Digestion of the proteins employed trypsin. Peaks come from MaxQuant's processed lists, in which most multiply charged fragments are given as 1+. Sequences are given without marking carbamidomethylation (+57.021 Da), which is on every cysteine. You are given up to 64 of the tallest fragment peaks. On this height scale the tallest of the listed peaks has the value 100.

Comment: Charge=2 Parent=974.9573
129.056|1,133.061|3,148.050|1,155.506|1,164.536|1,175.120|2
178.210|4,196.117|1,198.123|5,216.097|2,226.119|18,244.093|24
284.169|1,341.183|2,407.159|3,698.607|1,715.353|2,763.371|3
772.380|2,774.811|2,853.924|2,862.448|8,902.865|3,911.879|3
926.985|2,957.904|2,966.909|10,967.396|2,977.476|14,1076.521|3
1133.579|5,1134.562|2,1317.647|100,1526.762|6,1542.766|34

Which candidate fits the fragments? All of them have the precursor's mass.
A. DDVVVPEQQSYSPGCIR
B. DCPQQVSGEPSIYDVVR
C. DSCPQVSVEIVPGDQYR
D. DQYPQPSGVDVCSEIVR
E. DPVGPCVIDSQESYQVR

Option D. Ion types: b and y; matched: 1 for A, 2 for B, 2 for C, 9 for D and 1 for E.

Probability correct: 0.99
Annotated peaks: [(1317.647, "y12"), (1542.766, "y14"), (244.093, "b2"), (226.119, "int PQ"), (977.476, "y8"), (862.448, "y7"), (198.123, "int PQ-CO"), (1133.579, "y10"), (407.159, "b3"), (763.371, "y6"), (175.120, "y1"), (341.183, "int PSGV"), (216.097, "a2")]